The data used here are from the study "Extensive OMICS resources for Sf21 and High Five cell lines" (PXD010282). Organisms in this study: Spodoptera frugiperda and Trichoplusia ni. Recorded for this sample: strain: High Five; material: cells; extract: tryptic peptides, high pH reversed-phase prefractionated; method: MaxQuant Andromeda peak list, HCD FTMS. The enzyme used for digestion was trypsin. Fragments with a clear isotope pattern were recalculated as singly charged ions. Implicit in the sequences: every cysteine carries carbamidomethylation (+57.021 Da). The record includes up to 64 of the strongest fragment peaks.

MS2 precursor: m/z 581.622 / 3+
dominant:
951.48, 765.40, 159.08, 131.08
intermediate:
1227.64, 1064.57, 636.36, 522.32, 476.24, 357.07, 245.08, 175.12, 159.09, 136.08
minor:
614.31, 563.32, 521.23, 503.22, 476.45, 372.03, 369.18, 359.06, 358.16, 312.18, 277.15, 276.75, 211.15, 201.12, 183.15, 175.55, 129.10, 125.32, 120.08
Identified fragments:
175.12  y1
312.18  y2
522.32  y4
636.36  y5
765.40  y6
951.48  y7
476.24  y7 2+
1064.57  y8
1227.64  y9
614.31  y9 2+
159.08  b2
131.08  a2
183.15  int(PL-CO)
211.15  int(PL)
245.08  int(ED)
358.16  int(EDI)
521.23  int(EDIY)
136.08  imm(Y)
159.09  imm(W)
Candidate: SAEDIYLWENPLHR (confident, 99%)
PTMs: none | Intensity explained: 83% | Order not fixed by the main ion series: S1-A2, E3-I5, P11-L12